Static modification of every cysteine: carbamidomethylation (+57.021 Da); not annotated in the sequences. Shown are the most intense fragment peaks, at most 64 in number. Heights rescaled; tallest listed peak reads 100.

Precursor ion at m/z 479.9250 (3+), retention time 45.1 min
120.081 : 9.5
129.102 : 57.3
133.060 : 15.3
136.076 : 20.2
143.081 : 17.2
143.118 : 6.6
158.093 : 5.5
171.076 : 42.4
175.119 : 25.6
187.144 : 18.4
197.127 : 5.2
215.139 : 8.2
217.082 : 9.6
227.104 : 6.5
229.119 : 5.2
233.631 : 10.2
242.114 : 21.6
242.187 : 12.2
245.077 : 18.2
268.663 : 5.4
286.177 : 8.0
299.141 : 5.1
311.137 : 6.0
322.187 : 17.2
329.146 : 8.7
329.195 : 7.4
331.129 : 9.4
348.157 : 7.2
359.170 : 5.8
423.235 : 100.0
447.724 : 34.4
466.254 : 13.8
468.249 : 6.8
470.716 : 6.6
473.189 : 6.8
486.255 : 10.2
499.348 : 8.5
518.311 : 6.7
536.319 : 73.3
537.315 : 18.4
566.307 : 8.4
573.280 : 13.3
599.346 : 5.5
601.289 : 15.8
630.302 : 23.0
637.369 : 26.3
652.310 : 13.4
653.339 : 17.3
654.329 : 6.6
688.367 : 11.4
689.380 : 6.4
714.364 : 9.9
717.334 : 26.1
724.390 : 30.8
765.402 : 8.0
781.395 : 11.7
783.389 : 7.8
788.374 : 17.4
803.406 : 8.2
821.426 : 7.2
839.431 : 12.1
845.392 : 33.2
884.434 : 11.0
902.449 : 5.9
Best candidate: IKN(deam)EIDSTLTFR
Confidence: fairly high, 95%
Formula: C63H104N16O22
Precursor error: +1.4 ppm
Cleavages seen: 9 of 11
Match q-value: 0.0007
Precursor neutral mass: 1436.753 Da
Stretches of unproven order: I1-K2, N3-E4
Peak identities: 120.081 immonium F; 158.093 y_1-17; 175.119 y_1; 242.187 b_2; 268.663 y_4^2; 322.187 y_2; 423.235 y_3; 468.249 b_4-18; 473.189 internal N(deam)EID; 486.255 b_4; 518.311 y_4-18; 536.319 y_4; 599.346 b_5; 637.369 y_5; 654.329 y_11-17^2; 714.364 b_6; 724.390 y_6; 783.389 b_7-18; 821.426 y_7-18; 839.431 y_7; 884.434 b_8-18; 902.449 b_8

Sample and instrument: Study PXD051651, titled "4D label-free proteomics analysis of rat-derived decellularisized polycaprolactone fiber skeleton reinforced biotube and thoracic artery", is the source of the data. Species sampled: Rattus norvegicus. Recorded for this sample: material: decellularized polycaprolactone fiber reinforced biotube. The proteins had been digested by trypsin. Which instrument and fragmentation? Orbitrap Fusion and HCD.